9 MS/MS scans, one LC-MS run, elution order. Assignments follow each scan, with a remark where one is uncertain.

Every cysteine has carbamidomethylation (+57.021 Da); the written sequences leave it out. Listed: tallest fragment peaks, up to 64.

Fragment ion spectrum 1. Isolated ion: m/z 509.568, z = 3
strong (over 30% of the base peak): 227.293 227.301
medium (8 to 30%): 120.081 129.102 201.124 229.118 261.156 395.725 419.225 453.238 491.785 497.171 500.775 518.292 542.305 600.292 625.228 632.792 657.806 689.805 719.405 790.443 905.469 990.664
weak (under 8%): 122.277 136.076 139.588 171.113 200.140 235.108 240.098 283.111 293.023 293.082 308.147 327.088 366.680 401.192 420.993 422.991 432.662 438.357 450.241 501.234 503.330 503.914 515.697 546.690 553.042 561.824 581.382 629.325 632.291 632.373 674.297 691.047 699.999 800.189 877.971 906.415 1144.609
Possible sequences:
- M[Oxidation]YDAQQQQVGTNK, good
Modifications: oxidation on M1 | Cleavages seen: 5 of 12 | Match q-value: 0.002 | Protein match: Prolow-density lipoprotein receptor-related protein 1 (LRP1, Q07954) | Observed mass: 1525.682 Da
What each peak is:
| m/z | ion |
|---|---|
| 129.102 | y1-H2O |
| 136.076 | immonium Y |
| 261.156 | y2 |
| 283.111 | a2 |
| 419.225 | y4 |
| 497.171 | b4 |
| 518.292 | y5 |
| 625.228 | b5 |
| 629.325 | y6-NH3 |

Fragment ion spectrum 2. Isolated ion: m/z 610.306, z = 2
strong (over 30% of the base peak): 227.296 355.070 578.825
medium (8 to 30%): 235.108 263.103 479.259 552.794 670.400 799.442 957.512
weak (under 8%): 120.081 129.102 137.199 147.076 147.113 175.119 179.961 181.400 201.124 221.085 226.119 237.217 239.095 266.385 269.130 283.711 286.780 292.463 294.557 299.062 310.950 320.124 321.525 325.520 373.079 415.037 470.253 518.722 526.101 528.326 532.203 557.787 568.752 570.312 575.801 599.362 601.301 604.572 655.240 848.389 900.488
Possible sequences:
- DFGTEAARPQK, firm
Modifications: none | Cleavages seen: 9 of 10 | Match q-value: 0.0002 | Protein match: Sclerostin (SOST, Q9BQB4) | Observed mass: 1218.597 Da
What each peak is:
| m/z | ion |
|---|---|
| 120.081 | immonium F |
| 129.102 | y1-H2O |
| 147.113 | y1 |
| 235.108 | a2 |
| 263.103 | b2 |
| 320.124 | b3 |
| 470.253 | y9-H2O++ |
| 479.259 | y9++ |
| 528.326 | y4 |
| 532.203 | b5-H2O |
| 552.794 | y10++ |
| 599.362 | y5 |
| 601.301 | precursor-H2O++ |
| 670.400 | y6 |
| 799.442 | y7 |
| 848.389 | b8 |
| 900.488 | y8 |
| 957.512 | y9 |

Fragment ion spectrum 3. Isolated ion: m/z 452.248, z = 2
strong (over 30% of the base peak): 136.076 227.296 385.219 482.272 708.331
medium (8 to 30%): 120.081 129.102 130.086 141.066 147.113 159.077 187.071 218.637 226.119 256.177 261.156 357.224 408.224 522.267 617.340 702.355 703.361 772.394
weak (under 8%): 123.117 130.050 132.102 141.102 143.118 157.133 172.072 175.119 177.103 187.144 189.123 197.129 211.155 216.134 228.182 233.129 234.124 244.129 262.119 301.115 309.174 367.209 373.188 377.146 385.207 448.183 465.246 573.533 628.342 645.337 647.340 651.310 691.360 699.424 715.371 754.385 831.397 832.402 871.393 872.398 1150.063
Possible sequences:
- ALRASESGI, speculative
Observed mass: 902.481 Da
What each peak is:
| m/z | ion |
|---|---|
| 132.102 | y1 |
| 157.133 | a2 |
| 189.123 | y2 |
| 482.272 | b5-NH3 |
| 628.342 | b6 |
| 715.371 | b7 |
| 754.385 | b8-H2O |
| 772.394 | b8 |
Probably co-isolated: RVEPYGENFNK [z=3] - y1 147.113, b2 256.177, y2 261.156, b3 385.219, y3 408.224, y4 522.267, b5 645.337, y5 651.310, b6 702.355, y6 708.331, b7 831.397, y7 871.393

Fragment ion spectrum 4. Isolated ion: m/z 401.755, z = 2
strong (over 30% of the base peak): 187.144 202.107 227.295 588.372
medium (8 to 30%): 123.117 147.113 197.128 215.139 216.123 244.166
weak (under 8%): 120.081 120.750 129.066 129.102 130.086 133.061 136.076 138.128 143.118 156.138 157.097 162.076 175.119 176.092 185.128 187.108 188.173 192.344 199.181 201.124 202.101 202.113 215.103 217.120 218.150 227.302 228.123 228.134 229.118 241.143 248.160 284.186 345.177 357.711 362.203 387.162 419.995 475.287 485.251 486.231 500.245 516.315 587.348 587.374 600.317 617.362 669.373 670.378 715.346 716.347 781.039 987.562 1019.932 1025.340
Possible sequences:
- TILLNTK, good
Modifications: none | Cleavages seen: 5 of 6 | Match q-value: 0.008 | Protein match: Ras GTPase-activating-like protein IQGAP1 (IQGAP1, P46940) | Observed mass: 801.495 Da
What each peak is:
| m/z | ion |
|---|---|
| 129.102 | y1-H2O |
| 130.086 | y1-NH3 |
| 147.113 | y1 |
| 187.144 | a2 |
| 197.128 | b2-H2O |
| 215.139 | b2 |
| 248.160 | y2 |
| 345.177 | y3-NH3 |
| 362.203 | y3 |
| 475.287 | y4 |
| 588.372 | y5 |

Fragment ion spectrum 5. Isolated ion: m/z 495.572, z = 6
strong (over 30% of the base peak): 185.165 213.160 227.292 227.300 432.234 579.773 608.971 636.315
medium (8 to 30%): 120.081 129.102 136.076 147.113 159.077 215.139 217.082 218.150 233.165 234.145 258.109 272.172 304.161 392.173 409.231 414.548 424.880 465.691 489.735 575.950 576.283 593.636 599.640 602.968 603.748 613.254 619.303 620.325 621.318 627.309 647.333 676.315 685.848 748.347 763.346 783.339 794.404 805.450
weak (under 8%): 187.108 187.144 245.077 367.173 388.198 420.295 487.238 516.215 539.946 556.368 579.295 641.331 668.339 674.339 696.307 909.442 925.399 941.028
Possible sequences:
- HTVDQTRPGAFERETVITM[Oxidation]SGDDHPR, good
Modifications: oxidation on M19 | Cleavages seen: 8 of 25 | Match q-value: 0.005 | Protein match: Prolow-density lipoprotein receptor-related protein 1 (LRP1, Q07954) | Observed mass: 2967.388 Da
What each peak is:
| m/z | ion |
|---|---|
| 120.081 | immonium F |
| 272.172 | y2 |
| 392.173 | y7++ |
| 409.231 | y3 |
| 465.691 | y8++ |
| 516.215 | y9++ |
| 575.950 | b15+++ |
| 608.971 | b16+++ |
| 696.307 | y6 |
| 783.339 | y7 |

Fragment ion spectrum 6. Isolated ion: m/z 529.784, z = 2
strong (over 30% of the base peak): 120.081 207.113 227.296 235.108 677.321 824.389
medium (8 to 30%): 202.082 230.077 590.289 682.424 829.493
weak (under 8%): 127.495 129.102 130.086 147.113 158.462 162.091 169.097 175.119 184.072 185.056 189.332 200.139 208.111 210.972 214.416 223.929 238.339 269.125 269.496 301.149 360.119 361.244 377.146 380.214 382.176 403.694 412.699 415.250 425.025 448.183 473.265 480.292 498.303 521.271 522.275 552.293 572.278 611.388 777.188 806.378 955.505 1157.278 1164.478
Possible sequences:
- NDFAIHTLK, firm
Modifications: none | Cleavages seen: 6 of 8 | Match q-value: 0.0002 | Protein match: T-cell immunomodulatory protein (ITFG1, Q8TB96) | Observed mass: 1057.553 Da
What each peak is:
| m/z | ion |
|---|---|
| 120.081 | immonium F |
| 129.102 | y1-H2O |
| 130.086 | y1-NH3 |
| 147.113 | y1 |
| 202.082 | a2 |
| 230.077 | b2 |
| 360.119 | b3-NH3 |
| 361.244 | y3 |
| 377.146 | b3 |
| 415.250 | y7++ |
| 448.183 | b4 |
| 480.292 | y4-H2O |
| 498.303 | y4 |
| 521.271 | precursor-NH3++ |
| 611.388 | y5 |
| 682.424 | y6 |
| 829.493 | y7 |

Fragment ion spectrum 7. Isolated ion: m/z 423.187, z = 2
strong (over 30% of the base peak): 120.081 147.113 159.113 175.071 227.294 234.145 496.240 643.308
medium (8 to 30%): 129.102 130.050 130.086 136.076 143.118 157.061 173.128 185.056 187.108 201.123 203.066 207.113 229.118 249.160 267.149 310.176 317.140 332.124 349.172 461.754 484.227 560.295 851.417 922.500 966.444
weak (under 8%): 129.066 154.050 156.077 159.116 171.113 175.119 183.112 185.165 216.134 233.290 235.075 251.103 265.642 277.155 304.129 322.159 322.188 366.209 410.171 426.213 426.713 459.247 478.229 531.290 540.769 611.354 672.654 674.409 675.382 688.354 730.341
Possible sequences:
- DSFFDSK, firm
Modifications: none | Cleavages seen: 6 of 6 | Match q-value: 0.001 | Protein match: Anoctamin-1 (ANO1, Q5XXA6) | Observed mass: 844.359 Da
What each peak is:
| m/z | ion |
|---|---|
| 120.081 | immonium F |
| 129.102 | y1-H2O |
| 130.086 | y1-NH3 |
| 147.113 | y1 |
| 175.071 | a2 |
| 185.056 | b2-H2O |
| 203.066 | b2 |
| 216.134 | y2-H2O |
| 234.145 | y2 |
| 322.159 | y5++ |
| 332.124 | b3-H2O |
| 349.172 | y3 |
| 410.171 | int FFD |
| 478.229 | y4-H2O |
| 496.240 | y4 |
| 643.308 | y5 |
| 730.341 | y6 |

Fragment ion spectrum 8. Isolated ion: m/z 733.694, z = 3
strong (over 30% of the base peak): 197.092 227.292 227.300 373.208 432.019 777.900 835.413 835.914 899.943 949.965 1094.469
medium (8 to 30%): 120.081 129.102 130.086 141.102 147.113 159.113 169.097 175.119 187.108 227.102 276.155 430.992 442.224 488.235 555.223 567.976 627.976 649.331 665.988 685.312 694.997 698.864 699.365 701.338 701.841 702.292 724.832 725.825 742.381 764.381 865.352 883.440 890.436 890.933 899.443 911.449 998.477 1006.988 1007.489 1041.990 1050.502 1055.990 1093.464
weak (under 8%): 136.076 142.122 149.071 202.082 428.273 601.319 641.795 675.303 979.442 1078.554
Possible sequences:
- VSNTQDASVSIVDYYEPRR, firm
Modifications: none | Cleavages seen: 13 of 18 | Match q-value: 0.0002 | Protein match: CD109 antigen (CD109, Q6YHK3) | Observed mass: 2198.060 Da
What each peak is:
| m/z | ion |
|---|---|
| 136.076 | immonium Y |
| 159.113 | a2 |
| 169.097 | b2-H2O |
| 175.119 | y1 |
| 187.108 | b2 |
| 428.273 | y3 |
| 442.224 | y6++ |
| 649.331 | y10++ |
| 698.864 | y11++ |
| 699.365 | y11++ 13C |
| 742.381 | y12++ |
| 777.900 | y13++ |
| 835.413 | y14++ |
| 835.914 | y14++ 13C |
| 883.440 | y6 |
| 890.436 | y15-H2O++ |
| 890.933 | y15-NH3++ |
| 899.443 | y15++ |
| 899.943 | y15++ 13C |
| 949.965 | y16++ |
| 998.477 | y7 |
| 1006.988 | y17++ |
| 1007.489 | y17++ 13C |
| 1041.990 | y18-NH3++ |
| 1050.502 | y18++ |

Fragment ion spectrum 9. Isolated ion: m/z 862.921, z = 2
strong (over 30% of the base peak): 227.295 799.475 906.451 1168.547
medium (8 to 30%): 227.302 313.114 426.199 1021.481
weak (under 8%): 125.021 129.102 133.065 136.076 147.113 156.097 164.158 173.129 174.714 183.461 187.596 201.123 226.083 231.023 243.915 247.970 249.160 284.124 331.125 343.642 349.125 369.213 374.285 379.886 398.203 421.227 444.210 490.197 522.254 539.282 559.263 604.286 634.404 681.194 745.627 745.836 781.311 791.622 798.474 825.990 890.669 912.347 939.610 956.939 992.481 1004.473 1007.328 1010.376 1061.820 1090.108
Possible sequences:
- ENSLLFDPLSSSSSNK, good
Modifications: none | Cleavages seen: 7 of 15 | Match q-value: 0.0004 | Protein match: Aminopeptidase N (ANPEP, P15144) | Observed mass: 1723.827 Da
What each peak is:
| m/z | ion |
|---|---|
| 129.102 | y1-H2O |
| 147.113 | y1 |
| 226.083 | b2-H2O |
| 313.114 | b3-H2O |
| 331.125 | b3 |
| 426.199 | b4-H2O |
| 444.210 | b4 |
| 522.254 | y5 |
| 539.282 | b5-H2O |
| 906.451 | y9 |
| 1021.481 | y10 |
| 1168.547 | y11 |

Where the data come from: Sample source (organism): Homo sapiens. Proteolytic enzyme: trypsin. These are HCD spectra acquired on Orbitrap Exploris 480.